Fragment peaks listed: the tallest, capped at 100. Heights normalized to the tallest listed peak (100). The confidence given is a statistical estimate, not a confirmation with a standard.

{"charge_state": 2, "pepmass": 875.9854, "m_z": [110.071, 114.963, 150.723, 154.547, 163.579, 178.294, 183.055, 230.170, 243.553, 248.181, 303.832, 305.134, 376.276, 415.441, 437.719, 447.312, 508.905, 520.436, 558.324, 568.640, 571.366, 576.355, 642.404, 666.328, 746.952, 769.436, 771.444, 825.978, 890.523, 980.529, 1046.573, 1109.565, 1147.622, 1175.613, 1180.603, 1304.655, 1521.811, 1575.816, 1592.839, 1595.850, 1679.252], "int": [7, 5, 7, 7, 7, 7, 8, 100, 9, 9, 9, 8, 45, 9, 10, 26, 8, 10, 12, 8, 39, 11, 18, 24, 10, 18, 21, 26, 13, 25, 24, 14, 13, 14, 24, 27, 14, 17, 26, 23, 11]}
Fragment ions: cleaved tag at 230.17 | y(1) at 376.28 | y(2) at 447.31 | b(2) at 571.37 | y(3) at 576.36 | b(3) at 642.40 | b(4) at 771.44 | y(6) at 980.53 | b(6) at 1046.57 | y(7) at 1109.57 | a(7) at 1147.62 | b(7) at 1175.61 | y(8) at 1180.60 | b(8) at 1304.66
Best match: [TMT6plex]-LK[Succinyl]AEFQEEAK[TMT6plex] 90%
PTMs: a TMT 6/10/11-plex tag on the N-terminus, succinylation on K2 and a TMT 6/10/11-plex tag on K10; Monoisotopic mass: 1749.9555 Da; Mass error: +0.4 ppm; Intensity explained: 55%; Bond coverage: 7 of 9; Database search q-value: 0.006; Source protein: Desmoplakin (DSP, A0A8I3P212); Protein's organism: Canis lupus; Measured neutral mass: 1749.956 Da; Residues the ladder does not order: L1-K2, F5-Q6

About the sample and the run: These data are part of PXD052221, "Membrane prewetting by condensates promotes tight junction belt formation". Sample origin: Canis lupus familiaris. Sample conditions: strain: MDCK-II. Peptides were generated by digestion with trypsin. Acquired on Orbitrap Fusion Lumos.